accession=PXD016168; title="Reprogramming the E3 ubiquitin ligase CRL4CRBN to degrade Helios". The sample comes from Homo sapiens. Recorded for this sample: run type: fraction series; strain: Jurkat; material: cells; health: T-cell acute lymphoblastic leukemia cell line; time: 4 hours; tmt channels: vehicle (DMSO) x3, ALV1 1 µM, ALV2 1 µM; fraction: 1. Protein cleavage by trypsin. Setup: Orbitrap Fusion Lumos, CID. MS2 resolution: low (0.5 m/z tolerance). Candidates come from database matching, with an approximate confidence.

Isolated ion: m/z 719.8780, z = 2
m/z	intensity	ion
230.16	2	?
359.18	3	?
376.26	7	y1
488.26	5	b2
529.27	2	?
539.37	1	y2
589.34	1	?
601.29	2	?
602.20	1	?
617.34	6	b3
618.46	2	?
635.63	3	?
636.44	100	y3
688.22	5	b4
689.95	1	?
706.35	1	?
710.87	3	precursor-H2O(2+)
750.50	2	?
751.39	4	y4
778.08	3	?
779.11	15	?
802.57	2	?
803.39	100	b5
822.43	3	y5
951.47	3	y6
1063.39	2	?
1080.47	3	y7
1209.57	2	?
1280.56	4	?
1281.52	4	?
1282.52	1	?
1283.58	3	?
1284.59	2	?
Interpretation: [TMT6plex]-EEEADPYK[TMT6plex]
Confidence: near certain, 99%
Modifications: a TMT 6/10/11-plex tag on the N-terminus and a TMT 6/10/11-plex tag on K8; Molecular formula: C58[13C]8H101N11[15N]2O22; Calculated monoisotopic mass: 1437.7393 Da; Backbone bonds with an ion: 7 of 7; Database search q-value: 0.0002; Protein match: Transcription initiation factor TFIID subunit 3 (TAF3, Q5VWG9); Protein positions: 582-589; Taxon: Homo sapiens; Measured neutral mass: 1437.741 Da; Residues whose order the peaks leave open: none